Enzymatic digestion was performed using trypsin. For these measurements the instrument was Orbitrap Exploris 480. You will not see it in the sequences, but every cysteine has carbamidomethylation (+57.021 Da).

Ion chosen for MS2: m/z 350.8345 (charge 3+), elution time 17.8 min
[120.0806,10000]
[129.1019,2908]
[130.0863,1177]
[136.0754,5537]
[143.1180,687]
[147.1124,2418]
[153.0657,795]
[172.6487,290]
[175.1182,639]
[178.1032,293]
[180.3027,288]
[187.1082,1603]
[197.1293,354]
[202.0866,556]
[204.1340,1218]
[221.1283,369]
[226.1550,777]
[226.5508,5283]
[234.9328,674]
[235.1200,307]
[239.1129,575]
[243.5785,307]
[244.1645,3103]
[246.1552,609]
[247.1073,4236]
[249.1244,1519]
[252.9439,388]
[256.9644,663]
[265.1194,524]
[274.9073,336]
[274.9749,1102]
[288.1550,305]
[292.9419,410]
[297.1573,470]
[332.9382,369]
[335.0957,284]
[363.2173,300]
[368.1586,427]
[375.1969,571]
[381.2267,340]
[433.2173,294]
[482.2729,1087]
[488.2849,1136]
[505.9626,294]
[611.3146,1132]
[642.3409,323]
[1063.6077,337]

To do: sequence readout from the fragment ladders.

With a charge of 3+, the precursor at m/z 350.8345 amounts to 1049.482 Da as a neutral molecule.

From the C-terminus, the y series, with water plus one proton (19.018) as its origin:
y1 147.1124: +128.0946 = K
y2 244.1645: +97.0521 = P
y3 381.2267: +137.0622 = H
y4 482.2729: +101.0462 = T
y5 611.3146: +129.0417 = E
From the final y ion to the full peptide (MH+): 439.17 = an unread stretch

Result: [439.17]ETHPK, incomplete where a mass is shown.

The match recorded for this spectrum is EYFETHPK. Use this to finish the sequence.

Gap 439.17 -> EYF (439.174)
Peptide mass: 1049.482 Da (calculated).

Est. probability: 99%
Identified fragments: y1 at 147.11, y2 at 244.16, y3 at 381.23, y4 at 482.27, y5 at 611.31, y1-H2O at 129.10, y1-NH3 at 130.09, y2-H2O at 226.16, y5-H2O++ at 297.16, a2 at 265.12, int HP at 235.12, int TH at 239.11, int ETH at 368.16, F immonium at 120.08, Y immonium at 136.08